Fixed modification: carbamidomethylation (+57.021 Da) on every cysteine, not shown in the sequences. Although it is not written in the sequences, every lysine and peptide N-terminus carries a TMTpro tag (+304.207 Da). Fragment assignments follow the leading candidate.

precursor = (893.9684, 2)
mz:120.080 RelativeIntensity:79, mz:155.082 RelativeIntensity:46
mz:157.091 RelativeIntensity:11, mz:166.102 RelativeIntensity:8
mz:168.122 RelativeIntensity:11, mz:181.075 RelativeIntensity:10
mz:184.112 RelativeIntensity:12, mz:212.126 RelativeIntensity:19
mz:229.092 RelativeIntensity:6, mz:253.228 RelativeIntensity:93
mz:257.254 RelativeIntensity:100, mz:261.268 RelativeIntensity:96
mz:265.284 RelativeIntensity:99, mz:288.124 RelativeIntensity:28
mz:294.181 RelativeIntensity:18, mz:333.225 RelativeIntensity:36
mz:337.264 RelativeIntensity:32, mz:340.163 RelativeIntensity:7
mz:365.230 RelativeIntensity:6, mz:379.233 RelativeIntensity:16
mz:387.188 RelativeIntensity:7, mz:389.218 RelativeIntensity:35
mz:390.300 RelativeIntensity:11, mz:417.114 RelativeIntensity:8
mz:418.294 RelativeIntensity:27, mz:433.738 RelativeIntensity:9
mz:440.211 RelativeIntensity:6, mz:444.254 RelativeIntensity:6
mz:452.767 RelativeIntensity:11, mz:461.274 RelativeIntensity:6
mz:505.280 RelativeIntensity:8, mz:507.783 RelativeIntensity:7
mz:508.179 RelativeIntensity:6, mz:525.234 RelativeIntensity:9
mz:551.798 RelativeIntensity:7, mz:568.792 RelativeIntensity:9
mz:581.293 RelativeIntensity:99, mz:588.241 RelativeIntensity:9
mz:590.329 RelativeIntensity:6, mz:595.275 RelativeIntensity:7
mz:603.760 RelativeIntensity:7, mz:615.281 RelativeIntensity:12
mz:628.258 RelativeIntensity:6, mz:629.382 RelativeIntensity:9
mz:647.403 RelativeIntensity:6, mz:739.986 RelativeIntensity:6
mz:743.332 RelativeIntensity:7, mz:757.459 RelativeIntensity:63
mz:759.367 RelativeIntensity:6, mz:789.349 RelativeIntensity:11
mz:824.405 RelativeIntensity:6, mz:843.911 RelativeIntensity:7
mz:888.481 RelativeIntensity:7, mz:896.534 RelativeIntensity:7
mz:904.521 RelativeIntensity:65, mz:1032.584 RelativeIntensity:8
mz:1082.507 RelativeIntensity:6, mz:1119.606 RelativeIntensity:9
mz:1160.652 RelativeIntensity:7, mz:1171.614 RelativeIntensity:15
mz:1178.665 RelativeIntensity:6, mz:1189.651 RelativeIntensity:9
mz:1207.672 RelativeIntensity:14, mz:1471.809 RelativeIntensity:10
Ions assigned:
288.124 y(3)
387.188 y(4)
581.293 y(6)
418.294 b(1)
629.382 b(3)
757.459 b(4)
904.521 b(5)
1032.584 b(6)
1119.606 b(7)
390.300 a(1)
294.181 int PPV
340.163 int PNQ
120.080 imm F
Ranking:
1. IPNQFQSSPPVPGD	99%
PTMs: only the fixed ones; Calculated mass: 1785.9222 Da; Precursor mass error: +0.0 ppm; From protein: Heme-binding protein 1 (Hebp1, G3HB42); Residues: 104-117; Species: Cricetulus griseus; Measured neutral mass: 1785.922 Da; Termini: one end was not made by the enzyme; Order not shown by the fragments: P2-N3, P12-D14

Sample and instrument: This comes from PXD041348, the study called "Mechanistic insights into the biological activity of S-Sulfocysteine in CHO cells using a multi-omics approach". Organism of origin: Cricetulus griseus. Sample conditions: run type: fraction series; strain: CHO-K1 GS; material: cells; extract: tryptic peptides, high pH reversed-phase fraction; fraction: fraction 2. Digestion protease: trypsin. Instrument for these spectra: timsTOF Pro.